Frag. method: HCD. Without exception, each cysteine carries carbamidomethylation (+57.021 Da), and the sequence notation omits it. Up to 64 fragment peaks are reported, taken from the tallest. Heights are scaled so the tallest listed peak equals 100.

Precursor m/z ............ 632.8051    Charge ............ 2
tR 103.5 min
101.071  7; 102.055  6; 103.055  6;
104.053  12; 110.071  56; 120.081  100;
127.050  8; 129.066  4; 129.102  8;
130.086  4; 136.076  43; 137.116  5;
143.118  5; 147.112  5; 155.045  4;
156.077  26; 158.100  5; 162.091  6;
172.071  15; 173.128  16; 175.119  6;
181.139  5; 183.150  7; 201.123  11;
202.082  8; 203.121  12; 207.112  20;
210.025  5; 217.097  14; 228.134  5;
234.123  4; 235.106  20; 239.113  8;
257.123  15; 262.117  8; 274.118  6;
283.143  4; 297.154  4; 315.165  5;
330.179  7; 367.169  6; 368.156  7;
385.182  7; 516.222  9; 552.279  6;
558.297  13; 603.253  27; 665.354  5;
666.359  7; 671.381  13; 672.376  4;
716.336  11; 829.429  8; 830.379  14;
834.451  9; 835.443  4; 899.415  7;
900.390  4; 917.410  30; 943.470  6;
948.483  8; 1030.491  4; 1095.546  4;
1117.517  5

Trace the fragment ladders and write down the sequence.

Taking the precursor at m/z 632.8051 with its charge of 2+, we get a neutral mass of 1263.596 Da.

y series from the C-terminal end, starting value H2O + H+ (19.018):
y1 156.077: +137.059 = H
y2 257.123: +101.046 = T
y3 385.182: +128.059 = Q
y4 516.222: +131.040 = M
y5 603.253: +87.031 = S
y6 716.336: +113.083 = L/I
y7 830.379: +114.043 = N
y8 917.410: +87.031 = S
y9 1030.491: +113.081 = L/I
y10 1117.517: +87.026 = S
From: last y ion; to: whole peptide (MH+); difference: 147.09 = F

The peptide assignment is FSISNLSMQTH, for which the calculated mass is 1263.592 Da. The steps do not tell L from I, so the letters chosen there are not shown by the ladders.

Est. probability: 99%
Explained peaks: 101.071 (immonium Q) | 104.053 (immonium M) | 110.071 (immonium H) | 120.081 (immonium F) | 156.077 (y1) | 173.128 (internal SI-CO) | 201.123 (internal SI) | 202.082 (internal SN) | 207.112 (a2) | 217.097 (b2-H2O) | 228.134 (internal NL) | 235.106 (b2) | 239.113 (y2-H2O) | 257.123 (y2) | 297.154 (internal ISN-H2O) | 315.165 (internal ISN) | 330.179 (b3-H2O) | 367.169 (y3-H2O) | 368.156 (y3-NH3) | 385.182 (y3) | 516.222 (y4) | 603.253 (y5) | 716.336 (y6) | 830.379 (y7) | 900.390 (y8-NH3) | 917.410 (y8) | 1030.491 (y9) | 1117.517 (y10)